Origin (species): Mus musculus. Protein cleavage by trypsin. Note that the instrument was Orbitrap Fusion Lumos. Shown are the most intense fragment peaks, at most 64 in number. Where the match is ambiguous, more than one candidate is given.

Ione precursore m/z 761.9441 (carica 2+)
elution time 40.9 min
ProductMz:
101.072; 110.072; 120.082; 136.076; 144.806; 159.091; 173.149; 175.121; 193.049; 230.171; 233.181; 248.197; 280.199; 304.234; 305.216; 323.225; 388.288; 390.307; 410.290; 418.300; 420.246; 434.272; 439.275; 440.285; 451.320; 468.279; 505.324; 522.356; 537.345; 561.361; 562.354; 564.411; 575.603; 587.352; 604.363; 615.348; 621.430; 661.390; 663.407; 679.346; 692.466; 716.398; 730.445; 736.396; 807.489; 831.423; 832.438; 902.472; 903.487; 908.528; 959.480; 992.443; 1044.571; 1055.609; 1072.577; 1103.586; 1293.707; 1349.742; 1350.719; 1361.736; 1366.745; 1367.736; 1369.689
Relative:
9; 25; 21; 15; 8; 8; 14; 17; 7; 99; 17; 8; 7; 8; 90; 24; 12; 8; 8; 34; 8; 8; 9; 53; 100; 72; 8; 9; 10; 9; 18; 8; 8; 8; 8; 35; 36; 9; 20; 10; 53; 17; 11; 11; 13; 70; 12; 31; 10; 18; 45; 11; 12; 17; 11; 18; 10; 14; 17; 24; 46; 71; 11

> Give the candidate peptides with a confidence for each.
1. [TMTpro]-YFTDAGLK[TMTpro], probability 99%

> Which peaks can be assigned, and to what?
y1 451.320 | y2 564.411 | y3 621.430 | y4 692.466 | y5 807.489 | y6 908.528 | y7 1055.609 | b1 468.279 | b2 615.348 | b3 716.398 | b4 831.423 | b5 902.472 | b6 959.480 | b7 1072.577 | a1 440.285 | a2 587.352 | a7 1044.571 | Imm-F 120.082 | Imm-Y 136.076 | tag ion 305.216

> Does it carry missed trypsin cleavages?
No missed cleavages.

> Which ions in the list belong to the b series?
b1, b2, b3, b4, b5, b6 and b7.

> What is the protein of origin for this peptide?
eIF5-mimic protein 1 (Bzw2, Q91VK1), residues 233 to 240.